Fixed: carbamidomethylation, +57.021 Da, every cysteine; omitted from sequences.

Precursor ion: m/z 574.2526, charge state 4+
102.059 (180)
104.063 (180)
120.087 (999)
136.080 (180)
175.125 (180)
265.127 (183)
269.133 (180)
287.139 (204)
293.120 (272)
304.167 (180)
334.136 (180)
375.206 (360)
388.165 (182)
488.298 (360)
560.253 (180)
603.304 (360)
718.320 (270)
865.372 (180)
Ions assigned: 175.125 -> y1, 304.167 -> y2, 375.206 -> y3, 488.298 -> y4, 603.304 -> y5, 718.320 -> y6, 865.372 -> y7, 287.139 -> y2-NH3, 265.127 -> YE-CO internal, 293.120 -> YE internal, 102.059 -> immonium E, 136.080 -> immonium Y
Peptide matches:
- ATEEIYEEFADMFDDLAER [probable, 90%]
Mods: none
Chemical formula: C100H144N22O38S
Calculated monoisotopic mass: 2292.9733 Da
Error: +3.5 ppm
Bonds covered: 7 of 18
Protein match: DNA protection during starvation protein (dps, P43313)
Protein's organism: Helicobacter pylori
Precursor neutral mass: 2292.981 Da
Stretches of unproven order: A1-M12

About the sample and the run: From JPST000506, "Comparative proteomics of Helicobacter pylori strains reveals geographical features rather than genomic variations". Conditions of this sample: organism: Helicobacter pylori. The digestion used trypsin.